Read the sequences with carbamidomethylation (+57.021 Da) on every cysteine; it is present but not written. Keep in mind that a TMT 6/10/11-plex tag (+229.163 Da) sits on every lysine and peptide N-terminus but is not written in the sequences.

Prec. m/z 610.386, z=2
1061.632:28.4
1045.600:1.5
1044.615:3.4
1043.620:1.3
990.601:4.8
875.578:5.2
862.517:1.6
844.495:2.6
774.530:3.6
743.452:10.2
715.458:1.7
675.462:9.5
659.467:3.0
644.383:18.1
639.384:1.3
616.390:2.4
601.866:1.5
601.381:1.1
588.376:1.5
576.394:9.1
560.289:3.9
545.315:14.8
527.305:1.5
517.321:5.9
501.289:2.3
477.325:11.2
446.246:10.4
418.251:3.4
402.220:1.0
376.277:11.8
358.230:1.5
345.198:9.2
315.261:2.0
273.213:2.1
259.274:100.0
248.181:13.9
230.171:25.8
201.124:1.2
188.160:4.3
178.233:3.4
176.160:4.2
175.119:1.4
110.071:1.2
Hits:
#1 DTVVVTK: 99%
Chemical formula: C49[13C]8H100N10[15N]2O16 | Backbone bonds with an ion: 6 of 6 | Source protein: UDP-glucose 6-dehydrogenase YwqF (ywqF, P96718) | Protein's organism: Bacillus subtilis | Order not shown by the fragments: none
Assigned peaks:
1061.632:28.4 ?
1045.600:1.5 ?
1044.615:3.4 ?
1043.620:1.3 ?
990.601:4.8 ?
875.578:5.2 y6
862.517:1.6 ?
844.495:2.6 b6
774.530:3.6 y5
743.452:10.2 b5
715.458:1.7 a5
675.462:9.5 y4
659.467:3.0 ?
644.383:18.1 b4
639.384:1.3 ?
616.390:2.4 a4
601.866:1.5 ?
601.381:1.1 parent-H2O++
588.376:1.5 ?
576.394:9.1 y3
560.289:3.9 ?
545.315:14.8 b3
527.305:1.5 b3-H2O
517.321:5.9 a3
501.289:2.3 ?
477.325:11.2 y2
446.246:10.4 b2
418.251:3.4 a2
402.220:1.0 ?
376.277:11.8 y1
358.230:1.5 ?
345.198:9.2 b1
315.261:2.0 ?
273.213:2.1 ?
259.274:100.0 ?
248.181:13.9 ?
230.171:25.8 intact tag
201.124:1.2 ?
188.160:4.3 ?
178.233:3.4 ?
176.160:4.2 ?
175.119:1.4 ?
110.071:1.2 ?

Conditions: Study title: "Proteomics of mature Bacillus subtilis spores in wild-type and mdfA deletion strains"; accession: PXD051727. Sample species: Bacillus subtilis PY79. Experimental condition: strain: PY79; material: mature spores; extract: high pH reversed-phase peptide fraction; fraction: 4. Protein cleavage by trypsin. Mass spectrometer used: Orbitrap Fusion.